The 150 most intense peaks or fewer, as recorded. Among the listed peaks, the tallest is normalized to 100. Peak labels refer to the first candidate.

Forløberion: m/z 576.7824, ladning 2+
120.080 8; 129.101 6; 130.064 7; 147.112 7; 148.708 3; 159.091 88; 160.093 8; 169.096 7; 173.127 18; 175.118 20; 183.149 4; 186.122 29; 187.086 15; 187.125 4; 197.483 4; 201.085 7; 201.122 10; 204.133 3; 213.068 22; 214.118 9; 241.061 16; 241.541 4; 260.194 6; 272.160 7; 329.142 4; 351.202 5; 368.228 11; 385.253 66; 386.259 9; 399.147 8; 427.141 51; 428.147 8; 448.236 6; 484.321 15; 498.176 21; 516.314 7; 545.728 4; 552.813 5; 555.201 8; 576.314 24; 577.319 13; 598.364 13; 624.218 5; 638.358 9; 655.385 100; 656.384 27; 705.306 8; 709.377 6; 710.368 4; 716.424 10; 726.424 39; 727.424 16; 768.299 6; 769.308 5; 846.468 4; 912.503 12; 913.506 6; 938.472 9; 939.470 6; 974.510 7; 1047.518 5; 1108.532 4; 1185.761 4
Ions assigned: 175.118 = y1 +R; 385.253 = y3 +PI; 484.321 = y4 +V; 598.364 = y5 +N; 655.385 = y6 +G; 726.424 = y7 +A; 912.503 = y8 +W; 241.061 = b2 +C(+39.99)P; 427.141 = b3 +W; 498.176 = b4 +A; 555.201 = b5 +G; 768.299 = b7 +NV; 368.228 = y3-NH3; 638.358 = y6-NH3; 448.236 = y8-NH3++; 213.068 = a2; 399.147 = a3; 186.122 = int. NV-CO; 214.118 = int. NV; 159.091 = immonium W; 160.093 = immonium W M+1; 187.125 = int. NV-CO M+1; 386.259 = y3 M+1; 428.147 = b3 M+1; 656.384 = y6 M+1; 727.424 = y7 M+1; 769.308 = b7 M+1; 913.506 = y8 M+1
Proposed sequence: C(+39.99)PWAGNVPIR
Est. probability: 75%
Other candidates: nothing close
Precursor neutral mass: 1151.550 Da

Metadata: Sample species: Caenorhabditis elegans. Sample conditions: material: embryos; treatment: heat stress (26 °C); extract: GFP-Trap immunoprecipitation. Protein cleavage by trypsin. Fragment spectra were generated by HCD and measured on Orbitrap Exploris 480.